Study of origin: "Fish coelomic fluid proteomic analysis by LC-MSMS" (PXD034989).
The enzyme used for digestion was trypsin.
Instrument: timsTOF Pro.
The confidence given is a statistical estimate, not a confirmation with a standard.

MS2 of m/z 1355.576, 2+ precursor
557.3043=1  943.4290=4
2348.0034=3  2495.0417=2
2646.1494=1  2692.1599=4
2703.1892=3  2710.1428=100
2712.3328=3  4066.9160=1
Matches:
  SQFPESWM[Oxidation]WEDTNLPEC[Carbamidomethyl]PAQNK 60%
Precursor neutral mass: 2709.137 Da
Assignments:
* 557.30 = y5
* 943.43 = y8
* 2348.00 = y19
* 2495.04 = y20
* 2710.14 = p